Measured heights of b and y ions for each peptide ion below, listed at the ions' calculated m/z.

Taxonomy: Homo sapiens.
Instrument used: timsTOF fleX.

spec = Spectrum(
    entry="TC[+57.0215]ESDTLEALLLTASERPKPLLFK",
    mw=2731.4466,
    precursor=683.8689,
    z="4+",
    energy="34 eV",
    data=[
    (899.053, 76, "y16++"),
    (936.362, 62, "b8"),
    (963.575, 100, "y17++"),
    (1007.399, 59, "b9"),
    (1070.641, 19, "y19++")
]
)

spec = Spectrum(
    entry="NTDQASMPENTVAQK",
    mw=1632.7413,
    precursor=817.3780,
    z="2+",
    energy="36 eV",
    data=[
    (748.293, 37, "b7"),
    (886.463, 36, "y8"),
    (1017.503, 47, "y9"),
    (1104.535, 100, "y10"),
    (1175.573, 45, "y11")
]
)

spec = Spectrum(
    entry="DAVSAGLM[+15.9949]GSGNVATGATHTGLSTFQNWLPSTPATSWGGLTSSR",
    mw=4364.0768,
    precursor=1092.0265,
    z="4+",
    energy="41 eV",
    data=[
    (863.437, 74, "y8"),
    (902.455, 91, "y17++"),
    (905.403, 49, "b10"),
    (950.469, 34, "y9"),
    (992.973, 62, "b22++"),
    (1036.489, 63, "b23++"),
    (1051.517, 96, "y10"),
    (1147.564, 100, "y21++"),
    (1219.607, 28, "y12"),
    (1247.622, 33, "y23++")
]
)

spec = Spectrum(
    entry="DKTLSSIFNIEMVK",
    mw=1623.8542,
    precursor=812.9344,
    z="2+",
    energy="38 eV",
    data=[
    (632.325, 92, "b6"),
    (745.409, 41, "b7"),
    (880.460, 48, "y7"),
    (892.477, 95, "b8"),
    (993.544, 18, "y8"),
    (1006.520, 100, "b9"),
    (1080.576, 72, "y9"),
    (1167.608, 41, "y10")
]
)

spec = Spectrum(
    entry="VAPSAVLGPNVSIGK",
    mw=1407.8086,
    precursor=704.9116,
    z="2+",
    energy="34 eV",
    data=[
    (884.520, 67, "y9"),
    (906.504, 100, "b10"),
    (983.588, 46, "y10"),
    (1005.573, 21, "b11"),
    (1054.625, 7, "y11")
]
)

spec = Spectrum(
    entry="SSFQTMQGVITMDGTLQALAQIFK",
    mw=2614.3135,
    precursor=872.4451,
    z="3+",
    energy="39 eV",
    data=[
    (810.345, 31, "b7"),
    (918.541, 79, "y8"),
    (966.435, 100, "b9"),
    (1031.625, 51, "y9"),
    (1079.519, 46, "b10"),
    (1132.672, 76, "y10")
]
)